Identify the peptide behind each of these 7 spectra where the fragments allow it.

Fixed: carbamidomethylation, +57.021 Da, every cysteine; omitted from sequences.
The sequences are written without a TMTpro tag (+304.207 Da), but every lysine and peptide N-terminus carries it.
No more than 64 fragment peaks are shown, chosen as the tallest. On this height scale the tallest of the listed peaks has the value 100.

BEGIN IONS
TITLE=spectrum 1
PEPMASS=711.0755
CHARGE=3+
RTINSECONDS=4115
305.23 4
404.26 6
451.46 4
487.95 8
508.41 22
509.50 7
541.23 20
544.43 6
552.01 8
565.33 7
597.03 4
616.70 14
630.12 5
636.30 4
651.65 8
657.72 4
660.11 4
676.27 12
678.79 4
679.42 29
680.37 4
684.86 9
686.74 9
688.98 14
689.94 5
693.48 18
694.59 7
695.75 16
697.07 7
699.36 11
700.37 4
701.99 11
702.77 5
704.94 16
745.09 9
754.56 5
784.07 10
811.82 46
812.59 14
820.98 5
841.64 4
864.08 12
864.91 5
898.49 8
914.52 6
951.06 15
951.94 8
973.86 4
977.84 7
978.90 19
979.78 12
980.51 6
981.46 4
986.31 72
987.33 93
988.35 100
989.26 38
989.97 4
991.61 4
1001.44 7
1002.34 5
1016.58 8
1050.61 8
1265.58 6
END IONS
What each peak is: -
Candidates: no reliable match

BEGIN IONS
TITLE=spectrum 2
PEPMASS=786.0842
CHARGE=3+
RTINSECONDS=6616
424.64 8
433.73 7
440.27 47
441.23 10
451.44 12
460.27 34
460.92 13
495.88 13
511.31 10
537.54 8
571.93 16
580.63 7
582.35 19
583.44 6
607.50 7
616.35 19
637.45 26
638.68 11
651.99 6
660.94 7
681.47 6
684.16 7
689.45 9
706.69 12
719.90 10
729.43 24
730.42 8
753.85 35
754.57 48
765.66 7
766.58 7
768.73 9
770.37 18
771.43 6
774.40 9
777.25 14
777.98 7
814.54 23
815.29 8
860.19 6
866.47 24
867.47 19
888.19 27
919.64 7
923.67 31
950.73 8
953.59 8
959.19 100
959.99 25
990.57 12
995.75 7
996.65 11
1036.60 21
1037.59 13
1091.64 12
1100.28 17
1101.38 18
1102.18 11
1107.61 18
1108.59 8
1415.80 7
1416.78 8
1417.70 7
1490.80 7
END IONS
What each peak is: -
Candidates: unidentified

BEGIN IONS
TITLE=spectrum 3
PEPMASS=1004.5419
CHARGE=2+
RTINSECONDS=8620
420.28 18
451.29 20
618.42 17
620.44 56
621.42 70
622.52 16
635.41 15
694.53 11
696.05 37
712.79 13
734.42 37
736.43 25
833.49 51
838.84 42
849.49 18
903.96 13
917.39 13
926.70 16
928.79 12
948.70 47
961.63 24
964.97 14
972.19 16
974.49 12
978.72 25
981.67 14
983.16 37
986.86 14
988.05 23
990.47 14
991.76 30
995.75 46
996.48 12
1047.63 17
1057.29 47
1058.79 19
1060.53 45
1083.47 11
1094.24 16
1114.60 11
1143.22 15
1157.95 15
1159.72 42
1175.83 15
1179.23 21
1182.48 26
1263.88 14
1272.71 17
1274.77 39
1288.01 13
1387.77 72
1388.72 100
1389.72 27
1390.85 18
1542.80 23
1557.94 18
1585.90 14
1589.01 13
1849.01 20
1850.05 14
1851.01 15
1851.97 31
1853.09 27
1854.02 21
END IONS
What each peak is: -
Candidates: no peptide assigned

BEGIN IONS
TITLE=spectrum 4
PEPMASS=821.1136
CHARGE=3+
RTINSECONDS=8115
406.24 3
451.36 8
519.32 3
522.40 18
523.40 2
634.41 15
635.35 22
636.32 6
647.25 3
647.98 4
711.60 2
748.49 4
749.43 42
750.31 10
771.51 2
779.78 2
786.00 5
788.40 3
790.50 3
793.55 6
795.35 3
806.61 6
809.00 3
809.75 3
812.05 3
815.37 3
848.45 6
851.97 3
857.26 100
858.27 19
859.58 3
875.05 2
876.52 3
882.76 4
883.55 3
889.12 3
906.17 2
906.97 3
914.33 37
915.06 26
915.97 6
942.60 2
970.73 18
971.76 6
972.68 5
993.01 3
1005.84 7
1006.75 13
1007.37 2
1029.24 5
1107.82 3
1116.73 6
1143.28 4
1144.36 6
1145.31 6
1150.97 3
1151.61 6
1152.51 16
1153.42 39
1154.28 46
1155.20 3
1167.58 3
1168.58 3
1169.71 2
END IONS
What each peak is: -
Candidates: no peptide assigned

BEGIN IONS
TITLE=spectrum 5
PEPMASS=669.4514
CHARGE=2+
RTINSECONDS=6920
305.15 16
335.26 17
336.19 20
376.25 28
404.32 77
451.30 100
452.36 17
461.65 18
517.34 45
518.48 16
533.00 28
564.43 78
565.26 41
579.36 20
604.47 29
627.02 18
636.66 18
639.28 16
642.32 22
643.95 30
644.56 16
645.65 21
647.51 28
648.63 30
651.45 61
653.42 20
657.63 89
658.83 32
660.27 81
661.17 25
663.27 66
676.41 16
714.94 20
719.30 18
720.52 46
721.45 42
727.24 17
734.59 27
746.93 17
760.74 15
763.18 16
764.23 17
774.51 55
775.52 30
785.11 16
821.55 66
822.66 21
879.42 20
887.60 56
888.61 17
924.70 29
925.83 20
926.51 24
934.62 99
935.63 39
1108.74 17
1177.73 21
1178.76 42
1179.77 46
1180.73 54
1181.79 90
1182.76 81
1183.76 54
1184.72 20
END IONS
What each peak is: 451.30 is y1 +K; 564.43 is y2 +I; 734.59 is y4 +AV; 821.55 is y5 +S; 934.62 is y6 +I; 404.32 is b1 +V; 517.34 is b2 +I; 604.47 is b3 +S; 774.51 is b5 +AV; 887.60 is b6 +I; 376.25 is a1; 660.27 is precursor-H2O^2+; 452.36 is y1 13C; 518.48 is b2 13C; 775.52 is b5 13C; 822.66 is y5 13C; 888.61 is b6 13C; 935.63 is y6 13C
Candidates:
  VISAVIK (0.85)
  VLSAVLK (0.05)

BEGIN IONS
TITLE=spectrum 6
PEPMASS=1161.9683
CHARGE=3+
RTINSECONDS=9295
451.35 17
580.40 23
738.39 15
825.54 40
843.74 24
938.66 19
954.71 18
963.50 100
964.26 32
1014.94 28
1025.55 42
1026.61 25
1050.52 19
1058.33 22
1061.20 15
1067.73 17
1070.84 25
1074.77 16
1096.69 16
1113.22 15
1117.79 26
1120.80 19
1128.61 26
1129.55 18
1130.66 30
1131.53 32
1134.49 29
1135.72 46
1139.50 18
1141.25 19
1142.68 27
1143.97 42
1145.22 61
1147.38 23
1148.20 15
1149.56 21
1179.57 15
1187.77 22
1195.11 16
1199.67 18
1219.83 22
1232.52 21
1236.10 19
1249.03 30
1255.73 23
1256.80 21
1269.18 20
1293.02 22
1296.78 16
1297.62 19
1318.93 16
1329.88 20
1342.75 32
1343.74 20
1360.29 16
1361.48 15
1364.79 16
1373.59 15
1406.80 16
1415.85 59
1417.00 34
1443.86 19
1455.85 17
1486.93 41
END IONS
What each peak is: -
Candidates: unknown

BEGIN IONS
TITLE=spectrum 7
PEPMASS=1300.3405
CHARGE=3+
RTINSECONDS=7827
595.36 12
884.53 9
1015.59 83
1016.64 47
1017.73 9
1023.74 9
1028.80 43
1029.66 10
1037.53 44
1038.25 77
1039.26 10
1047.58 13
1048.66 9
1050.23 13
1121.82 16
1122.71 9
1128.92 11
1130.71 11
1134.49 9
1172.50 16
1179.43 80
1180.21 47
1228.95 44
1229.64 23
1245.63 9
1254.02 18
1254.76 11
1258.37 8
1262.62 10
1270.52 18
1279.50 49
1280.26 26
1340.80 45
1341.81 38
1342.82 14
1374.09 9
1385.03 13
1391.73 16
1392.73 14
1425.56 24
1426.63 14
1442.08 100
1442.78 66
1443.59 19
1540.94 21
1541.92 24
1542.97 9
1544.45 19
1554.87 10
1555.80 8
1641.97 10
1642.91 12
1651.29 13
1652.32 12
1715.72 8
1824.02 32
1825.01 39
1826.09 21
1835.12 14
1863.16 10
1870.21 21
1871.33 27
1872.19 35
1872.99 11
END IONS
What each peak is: -
Candidates: not identified

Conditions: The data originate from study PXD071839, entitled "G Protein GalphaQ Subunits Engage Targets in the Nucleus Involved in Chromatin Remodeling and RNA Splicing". The specimen is from Homo sapiens. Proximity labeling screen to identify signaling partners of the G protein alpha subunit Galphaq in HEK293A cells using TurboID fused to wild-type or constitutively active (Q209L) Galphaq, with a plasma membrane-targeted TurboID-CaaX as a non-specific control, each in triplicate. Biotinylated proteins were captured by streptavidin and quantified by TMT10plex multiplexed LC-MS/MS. Experimental condition: strain: HEK293A; material: cells; extract: streptavidin pulldown of biotinylated proteins; multiplexed conditions: Galphaq(Q209L)-TurboID, Galphaq(wild type)-TurboID, TurboID-CaaX control. Proteins were proteolysed with trypsin. Fragmentation by CID; spectra measured on Orbitrap Fusion. Fragment tolerance: 0.5 m/z.